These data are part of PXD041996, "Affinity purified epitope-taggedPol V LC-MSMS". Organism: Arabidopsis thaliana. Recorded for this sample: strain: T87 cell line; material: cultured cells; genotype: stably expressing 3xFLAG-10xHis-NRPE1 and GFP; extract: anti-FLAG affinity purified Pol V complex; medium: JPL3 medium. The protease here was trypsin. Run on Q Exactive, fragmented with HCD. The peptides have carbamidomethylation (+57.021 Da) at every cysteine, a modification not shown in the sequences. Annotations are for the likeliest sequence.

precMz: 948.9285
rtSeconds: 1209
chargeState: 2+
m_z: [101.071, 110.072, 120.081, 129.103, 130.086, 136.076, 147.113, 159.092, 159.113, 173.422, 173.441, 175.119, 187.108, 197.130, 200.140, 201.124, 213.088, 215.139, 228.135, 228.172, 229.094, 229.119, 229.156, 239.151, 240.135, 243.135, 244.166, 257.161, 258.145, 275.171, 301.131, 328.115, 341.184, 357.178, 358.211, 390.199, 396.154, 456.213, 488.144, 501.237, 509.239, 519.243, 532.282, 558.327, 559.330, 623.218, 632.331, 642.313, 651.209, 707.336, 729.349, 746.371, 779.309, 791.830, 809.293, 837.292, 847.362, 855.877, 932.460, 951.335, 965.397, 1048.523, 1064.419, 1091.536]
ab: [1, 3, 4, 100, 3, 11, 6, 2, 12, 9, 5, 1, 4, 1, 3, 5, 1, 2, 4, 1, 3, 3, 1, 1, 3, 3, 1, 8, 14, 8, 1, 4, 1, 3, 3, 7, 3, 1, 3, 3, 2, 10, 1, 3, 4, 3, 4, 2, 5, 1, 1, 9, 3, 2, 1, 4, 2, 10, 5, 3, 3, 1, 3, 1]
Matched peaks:
| m/z | ion |
|---|---|
| 147.113 | y1+ |
| 275.171 | y2+ |
| 390.199 | y3+ |
| 519.243 | y4+ |
| 632.331 | y5+ |
| 746.371 | y6+ |
| 932.460 | y7+ |
| 791.830 | y12++ |
| 855.877 | y13++ |
| 187.108 | b2+ |
| 642.313 | b6+ |
| 965.397 | b8+ |
| 129.103 | y1-H2O+ |
| 130.086 | y1-NH3+ |
| 257.161 | y2-H2O+ |
| 258.145 | y2-NH3+ |
| 501.237 | y4-H2O+ |
| 729.349 | y6-NH3+ |
| 847.362 | y13-NH3++ |
| 159.113 | a2+ |
| 328.115 | int PDD |
| 341.184 | int KPD |
| 357.178 | int NIE |
| 456.213 | int KPDD |
| 488.144 | int PDDC |
| 651.209 | int PDDCY |
| 837.292 | int PDDCYW |
| 101.071 | Imm-Q |
| 136.076 | Imm-Y |
| 159.092 | Imm-W |
Proposed peptide: SVKPDDCYWNIEDQK, 0.99
Chemical formula: C82H121N21O29S
Calculated mass: 1895.8360 Da
Order not shown by the fragments: S1-V2, P4-D6, C7-Y8